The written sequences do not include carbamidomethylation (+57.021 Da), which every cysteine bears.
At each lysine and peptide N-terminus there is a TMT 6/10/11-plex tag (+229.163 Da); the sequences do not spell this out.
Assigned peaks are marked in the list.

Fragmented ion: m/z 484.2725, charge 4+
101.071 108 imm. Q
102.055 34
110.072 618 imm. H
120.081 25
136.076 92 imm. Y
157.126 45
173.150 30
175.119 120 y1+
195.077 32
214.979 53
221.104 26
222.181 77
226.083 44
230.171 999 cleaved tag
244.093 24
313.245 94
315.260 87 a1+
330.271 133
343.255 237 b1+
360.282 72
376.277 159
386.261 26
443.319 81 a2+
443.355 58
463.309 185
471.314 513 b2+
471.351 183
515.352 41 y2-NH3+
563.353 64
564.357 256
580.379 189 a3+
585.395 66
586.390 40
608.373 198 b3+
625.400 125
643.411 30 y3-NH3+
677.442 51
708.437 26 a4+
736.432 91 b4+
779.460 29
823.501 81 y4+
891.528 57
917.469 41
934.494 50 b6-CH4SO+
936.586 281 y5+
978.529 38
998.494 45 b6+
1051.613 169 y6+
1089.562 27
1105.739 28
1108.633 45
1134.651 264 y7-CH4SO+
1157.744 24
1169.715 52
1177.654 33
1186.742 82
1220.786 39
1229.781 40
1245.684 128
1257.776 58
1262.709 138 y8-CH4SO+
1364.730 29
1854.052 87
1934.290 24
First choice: LQHQM(+15.99)DIYQKR
Match confidence: 99%
Runners-up: none
Modified residues: oxidation on M5; Calculated monoisotopic mass: 1933.0609 Da; Mass error: -0.0 ppm; Explained intensity: 62%; Cleavages seen: 8 of 10; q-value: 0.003; From protein: Transketolase (TKT, P29401); Position in protein: 195-205; Specificity: one end was not made by the enzyme

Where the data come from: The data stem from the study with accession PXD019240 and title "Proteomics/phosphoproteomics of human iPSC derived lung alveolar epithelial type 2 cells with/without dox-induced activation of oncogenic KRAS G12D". The biological material was derived from Homo sapiens. Tryptic digestion, TMT 10-plex labelling of eight samples, pooling, basic reversed-phase HPLC into 12 fractions; each fraction analysed directly for proteome and after phosphopeptide enrichment; HCD on Q Exactive HF-X; MaxQuant/Andromeda peak lists. Sample details: strain: iPSC line with NKX2-1 GFP and SFTPC tdTomato reporters; material: iPSC-derived alveolar epithelial type 2 cells; genotype: doxycycline-inducible KRAS G12D in AAVS1; extract: whole proteome; tmt mix: doxycycline vs vehicle. Proteolytic enzyme: trypsin. The mass spectrometer was Q Exactive HF-X. Fragments with a clear isotope pattern were recalculated as singly charged ions.